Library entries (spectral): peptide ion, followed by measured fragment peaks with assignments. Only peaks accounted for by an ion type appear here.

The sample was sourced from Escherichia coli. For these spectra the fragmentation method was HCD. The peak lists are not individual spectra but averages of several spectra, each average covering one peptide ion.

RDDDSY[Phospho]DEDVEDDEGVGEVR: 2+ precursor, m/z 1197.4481
> 175.119 Th / 323 y1
> 257.161 Th / 42 y2-NH3
> 272.135 Th / 334 b2
> 274.187 Th / 454 y2
> 387.162 Th / 536 b3
> 403.230 Th / 35 y3
> 443.225 Th / 40 y4-NH3
> 460.251 Th / 176 y4
> 485.163 Th / 58 b4-NH3
> 502.189 Th / 1000 b4
> 559.320 Th / 41 y5
> 589.221 Th / 43 b5
> 616.341 Th / 385 y6
> 727.373 Th / 73 y7-H2O
> 745.384 Th / 851 y7
> 832.251 Th / 39 b6
> 842.399 Th / 33 y8-H2O
> 860.411 Th / 684 y8
> 930.256 Th / 41 b7-NH3
> 947.278 Th / 560 b7
> 975.436 Th / 197 y9
> 1076.321 Th / 130 b8
> 1104.480 Th / 128 y10
> 1148.460 Th / 846 prec-H3PO4²⁺
> 1174.325 Th / 45 b9-NH3
> 1188.443 Th / 709 prec-H2O²⁺
> 1191.347 Th / 547 b9
> 1203.549 Th / 569 y11
> 1290.415 Th / 109 b10
> 1318.576 Th / 138 y12
> 1419.458 Th / 140 b11
> 1429.608 Th / 88 y13-H2O
> 1447.619 Th / 399 y13
> 1517.468 Th / 35 b12-NH3
> 1534.486 Th / 383 b12
> 1562.644 Th / 45 y14
> 1631.501 Th / 41 b13-H2O
> 1649.513 Th / 404 b13
> 1778.556 Th / 126 b14
> 1874.697 Th / 40 y16-H2O
> 1892.710 Th / 385 y16
> 1934.647 Th / 80 b16
> 1990.720 Th / 32 y17-NH3
> 2007.738 Th / 161 y17
> 2120.713 Th / 114 b18
> 2122.758 Th / 123 y18
> 2219.778 Th / 71 b19
Estimated probability: 0.99

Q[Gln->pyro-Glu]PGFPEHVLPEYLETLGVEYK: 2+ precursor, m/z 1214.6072
> 209.140 Th / 79 internal-HV-CO
> 217.134 Th / 64 internal-FP-CO
> 227.103 Th / 190 internal-PE
> 237.135 Th / 74 internal-HV
> 245.130 Th / 77 internal-FP
> 310.177 Th / 362 y2
> 364.162 Th / 92 internal-PEH
> 385.188 Th / 228 a4
> 413.183 Th / 229 b4
> 421.210 Th / 184 y3-H2O
> 439.220 Th / 168 y3
> 463.230 Th / 89 internal-PEHV
> 538.289 Th / 79 y4
> 577.305 Th / 106 y5-H2O
> 595.311 Th / 398 y5
> 632.294 Th / 95 internal-PEYLE
> 639.276 Th / 53 b6
> 689.327 Th / 78 b12²⁺
> 708.398 Th / 1000 y6
> 745.869 Th / 54 b13²⁺
> 748.343 Th / 157 a7
> 776.338 Th / 614 b7
> 809.443 Th / 180 y7
> 810.434 Th / 73 y7 iso1
> 847.414 Th / 162 a8
> 860.915 Th / 56 b15²⁺
> 875.407 Th / 618 b8
> 895.473 Th / 81 y15²⁺
> 908.448 Th / 53 b16-H2O²⁺
> 938.484 Th / 96 y8
> 960.496 Th / 63 a9
> 988.492 Th / 937 b9
> 1008.521 Th / 117 y17²⁺
> 1051.564 Th / 72 y9
> 1205.608 Th / 87 prec-H2O²⁺
> 1343.678 Th / 58 y11
> 1377.655 Th / 170 b12
> 1422.715 Th / 57 y12-H2O
> 1440.732 Th / 765 y12
> 1490.734 Th / 110 b13
> 1553.817 Th / 446 y13
> 1619.780 Th / 132 b14
> 1652.882 Th / 164 y14
> 1702.812 Th / 76 b15-H2O
> 1720.826 Th / 76 b15
> 1789.945 Th / 127 y15
> 1833.910 Th / 80 b16
> 1890.938 Th / 81 b17
> 1990.003 Th / 90 b18
> 2016.025 Th / 65 y17
> 2119.045 Th / 97 b19
Estimated probability: 0.99

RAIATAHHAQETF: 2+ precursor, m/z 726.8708
> 110.072 Th / 1000 imm(H)
> 166.086 Th / 50 y1
> 465.257 Th / 165 b9²⁺
> 506.226 Th / 55 y4-H2O
> 529.286 Th / 182 b10²⁺
> 584.351 Th / 126 b6
> 593.808 Th / 161 b11²⁺
> 693.417 Th / 168 a7
> 721.410 Th / 685 b7
> 732.332 Th / 222 y6
> 858.472 Th / 225 b8
> 901.514 Th / 46 a9
> 929.505 Th / 159 b9
Estimated probability: 0.99